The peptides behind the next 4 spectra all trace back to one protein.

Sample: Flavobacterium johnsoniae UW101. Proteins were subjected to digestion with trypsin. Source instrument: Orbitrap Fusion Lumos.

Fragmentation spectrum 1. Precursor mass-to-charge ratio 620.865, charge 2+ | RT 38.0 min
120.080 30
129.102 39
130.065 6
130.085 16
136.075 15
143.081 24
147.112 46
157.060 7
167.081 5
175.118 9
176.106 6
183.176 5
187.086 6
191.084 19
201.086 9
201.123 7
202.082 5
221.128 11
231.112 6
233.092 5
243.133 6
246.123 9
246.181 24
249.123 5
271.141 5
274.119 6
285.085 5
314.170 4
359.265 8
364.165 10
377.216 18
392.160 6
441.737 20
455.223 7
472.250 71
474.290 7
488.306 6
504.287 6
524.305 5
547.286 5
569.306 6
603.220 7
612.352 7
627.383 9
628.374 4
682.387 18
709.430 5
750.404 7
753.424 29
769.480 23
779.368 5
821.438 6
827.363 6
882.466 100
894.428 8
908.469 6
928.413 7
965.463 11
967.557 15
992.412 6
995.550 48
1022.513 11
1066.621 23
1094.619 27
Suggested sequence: RLSDPLAELVK
Estimated confidence: confident, 99%
Interpreted peaks:
129.102 → y1-H2O
130.085 → y1-NH3
147.112 → y1
201.086 → int(AE)
201.123 → int(LS)
243.133 → int(EL)
246.181 → y2
314.170 → int(LAE)
359.265 → y3
377.216 → b7²⁺
441.737 → b8²⁺
455.223 → b4-NH3
472.250 → b4
488.306 → y4
524.305 → int(PLAEL)
569.306 → b5
612.352 → parent-NH3²⁺
682.387 → b6
753.424 → b7
769.480 → y7
882.466 → b8
967.557 → a9
995.550 → b9
1066.621 → y10-H2O
1094.619 → b10
Another precursor seems to contribute: SMNSAFEVLDK, charge 2, m/z 620.80; its peaks: y4 474.290, y6 750.404, y7 821.438, y8 908.469, y9 1022.513

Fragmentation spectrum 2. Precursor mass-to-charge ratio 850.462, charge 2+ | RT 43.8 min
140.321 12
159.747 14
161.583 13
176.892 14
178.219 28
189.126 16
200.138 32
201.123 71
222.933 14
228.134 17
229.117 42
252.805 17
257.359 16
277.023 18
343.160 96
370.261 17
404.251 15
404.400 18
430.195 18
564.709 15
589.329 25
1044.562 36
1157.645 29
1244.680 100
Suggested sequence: DLNISLNDLIANKEK
Estimated confidence: confident, 99%
Interpreted peaks:
200.138 → int(LN-CO)
201.123 → a2
228.134 → int(LN)
229.117 → b2
343.160 → b3
404.251 → y3
430.195 → int(SLND)
589.329 → y5
1044.562 → y9
1157.645 → y10
1244.680 → y11

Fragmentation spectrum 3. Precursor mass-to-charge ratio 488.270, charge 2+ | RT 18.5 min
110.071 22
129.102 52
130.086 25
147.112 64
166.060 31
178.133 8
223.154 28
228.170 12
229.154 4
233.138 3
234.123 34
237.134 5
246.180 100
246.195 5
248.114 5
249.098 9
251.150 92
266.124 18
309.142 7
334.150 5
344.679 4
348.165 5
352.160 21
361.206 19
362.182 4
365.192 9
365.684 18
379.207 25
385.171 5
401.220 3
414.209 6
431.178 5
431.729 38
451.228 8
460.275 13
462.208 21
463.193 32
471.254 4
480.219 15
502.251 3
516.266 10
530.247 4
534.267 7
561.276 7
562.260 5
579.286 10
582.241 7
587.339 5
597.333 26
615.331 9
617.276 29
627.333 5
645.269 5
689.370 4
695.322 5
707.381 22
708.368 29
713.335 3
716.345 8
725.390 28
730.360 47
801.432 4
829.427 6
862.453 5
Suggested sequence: LHQHVDVK
Estimated confidence: confident, 99%
Interpreted peaks:
110.071 → imm H
129.102 → y1-H2O
130.086 → y1-NH3
147.112 → y1
223.154 → a2
228.170 → y2-H2O
229.154 → y2-NH3
233.138 → b2-H2O
237.134 → int(HV)
246.180 → y2
251.150 → b2
266.124 → int(HQ)
352.160 → int(HVD)
361.206 → y3
362.182 → b3-NH3
365.192 → int(QHV)
365.684 → b6²⁺
379.207 → b3
431.729 → y7²⁺
451.228 → int(HVDV)
460.275 → y4
480.219 → int(QHVD)
502.251 → int(HQHV)
516.266 → b4
587.339 → a5
597.333 → y5
615.331 → b5
707.381 → y6-H2O
708.368 → y6-NH3
713.335 → b6-NH3
725.390 → y6
730.360 → b6
801.432 → a7
829.427 → b7
862.453 → y7

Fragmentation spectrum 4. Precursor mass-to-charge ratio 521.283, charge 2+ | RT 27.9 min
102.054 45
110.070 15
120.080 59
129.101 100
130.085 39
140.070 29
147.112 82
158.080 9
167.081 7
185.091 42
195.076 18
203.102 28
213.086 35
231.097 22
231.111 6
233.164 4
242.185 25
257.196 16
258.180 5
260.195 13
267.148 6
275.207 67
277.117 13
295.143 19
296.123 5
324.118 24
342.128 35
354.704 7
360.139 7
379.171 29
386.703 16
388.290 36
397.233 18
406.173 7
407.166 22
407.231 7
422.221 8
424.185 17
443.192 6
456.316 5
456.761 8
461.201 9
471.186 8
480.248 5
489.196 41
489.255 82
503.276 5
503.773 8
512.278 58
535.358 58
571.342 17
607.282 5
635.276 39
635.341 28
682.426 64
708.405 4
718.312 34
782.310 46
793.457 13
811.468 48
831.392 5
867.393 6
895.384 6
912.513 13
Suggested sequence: ETEFFIKK
Estimated confidence: confident, 99%
Interpreted peaks:
102.054 → a1
120.080 → imm F
129.101 → y1-H2O
130.085 → y1-NH3
147.112 → y1
203.102 → a2
213.086 → b2-H2O
231.097 → b2
242.185 → int(IK)
257.196 → y2-H2O
258.180 → y2-NH3
267.148 → int(FF-CO)
275.207 → y2
277.117 → int(EF)
295.143 → int(FF)
342.128 → b3-H2O
360.139 → b3
388.290 → y3
397.233 → y6-H2O²⁺
406.173 → int(EFF-H2O)
424.185 → int(EFF)
456.761 → y7²⁺
489.196 → b4-H2O
512.278 → parent-H2O²⁺
535.358 → y4
682.426 → y5
793.457 → y6-H2O
811.468 → y6
912.513 → y7

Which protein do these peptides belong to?
RNA binding S1 domain protein (Fjoh_1021, A5FL63).

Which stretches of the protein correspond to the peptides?
ETEFFIKK (382-389), RLSDPLAELVK (435-445), DLNISLNDLIANKEK (568-582), LHQHVDVK (683-690).

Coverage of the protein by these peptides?
The covered part amounts to 42 of 707 residues (6%).